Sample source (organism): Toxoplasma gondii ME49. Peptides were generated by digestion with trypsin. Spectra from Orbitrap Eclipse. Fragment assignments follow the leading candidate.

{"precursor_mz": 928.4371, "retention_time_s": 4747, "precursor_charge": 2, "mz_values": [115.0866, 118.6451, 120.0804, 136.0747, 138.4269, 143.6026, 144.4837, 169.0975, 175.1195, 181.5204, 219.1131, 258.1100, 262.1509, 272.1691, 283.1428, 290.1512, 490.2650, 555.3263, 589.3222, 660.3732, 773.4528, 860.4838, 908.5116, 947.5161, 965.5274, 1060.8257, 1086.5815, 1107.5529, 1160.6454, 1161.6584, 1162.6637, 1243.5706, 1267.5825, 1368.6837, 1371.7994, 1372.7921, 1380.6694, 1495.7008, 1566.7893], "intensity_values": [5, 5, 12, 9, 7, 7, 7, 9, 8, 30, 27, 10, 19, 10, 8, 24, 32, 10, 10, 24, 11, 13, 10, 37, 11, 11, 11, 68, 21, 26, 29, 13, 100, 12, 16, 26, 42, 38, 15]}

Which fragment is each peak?
y1 +R = 175.1195, y2 +S = 262.1509, y4 +VE = 490.2650, y6 +AV = 660.3732, y7 +L = 773.4528, y8 +S = 860.4838, y9 +S = 947.5161, y10 +C[Carbamidomethyl] = 1107.5529, y11 +C[Carbamidomethyl] = 1267.5825, y12 +L = 1380.6694, y13 +D = 1495.7008, b2 +FA = 219.1131, b3 +A = 290.1512, AAD internal = 258.1100, imm. F = 120.0804

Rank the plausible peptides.
FAAADLC[Carbamidomethyl]C[Carbamidomethyl]SSLAVVESR 0.99

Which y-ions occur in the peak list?
y1, y2, y4, y6, y7, y8, y9, y10, y11, y12 and y13.

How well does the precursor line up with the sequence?
Compared with the calculated m/z (928.4375), the error amounts to -0.4 ppm.